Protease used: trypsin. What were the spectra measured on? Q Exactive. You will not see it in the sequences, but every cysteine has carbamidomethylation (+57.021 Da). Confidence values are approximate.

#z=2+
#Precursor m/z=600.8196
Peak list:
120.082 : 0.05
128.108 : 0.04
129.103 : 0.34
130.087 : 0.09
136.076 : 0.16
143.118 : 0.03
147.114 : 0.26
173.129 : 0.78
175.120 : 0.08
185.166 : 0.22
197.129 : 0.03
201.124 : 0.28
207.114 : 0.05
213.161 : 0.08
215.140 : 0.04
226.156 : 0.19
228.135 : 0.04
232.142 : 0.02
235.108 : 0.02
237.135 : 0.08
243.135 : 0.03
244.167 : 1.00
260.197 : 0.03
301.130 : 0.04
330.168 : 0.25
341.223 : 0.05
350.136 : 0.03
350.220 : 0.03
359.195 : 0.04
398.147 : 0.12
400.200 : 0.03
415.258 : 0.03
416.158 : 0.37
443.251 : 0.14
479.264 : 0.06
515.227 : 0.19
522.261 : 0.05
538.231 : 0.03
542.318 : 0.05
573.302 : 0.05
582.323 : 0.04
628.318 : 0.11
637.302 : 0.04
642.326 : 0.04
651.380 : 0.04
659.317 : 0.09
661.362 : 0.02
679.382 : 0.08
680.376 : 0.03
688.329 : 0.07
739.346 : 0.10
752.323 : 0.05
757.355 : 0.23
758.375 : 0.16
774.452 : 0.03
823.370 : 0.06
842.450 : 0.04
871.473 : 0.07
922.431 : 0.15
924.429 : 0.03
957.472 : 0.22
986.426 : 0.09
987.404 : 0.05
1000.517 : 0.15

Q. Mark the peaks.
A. 147.114 is y1 | 244.167 is y2 | 359.195 is y3 | 522.261 is y4 | 659.317 is y5 | 871.473 is y7 | 1000.517 is y8 | 201.124 is b2 | 330.168 is b3 | 443.251 is b4 | 542.318 is b5 | 679.382 is b6 | 842.450 is b7 | 957.472 is b8 | 129.103 is y1-H2O | 130.087 is y1-NH3 | 226.156 is y2-H2O | 661.362 is b6-H2O | 173.129 is a2 | 415.258 is a4 | 185.166 is int IV-CO | 213.161 is int IV | 215.140 is int EI-CO | 237.135 is int VH | 243.135 is int EI | 301.130 is int HY | 350.220 is int IVH | 400.200 is int VHY | 416.158 is int HYD | 479.264 is int EIVH | 515.227 is int VHYD | 136.076 is Y immonium

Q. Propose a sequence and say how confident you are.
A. TVEIVHYDPK
Confidence in the match: 99%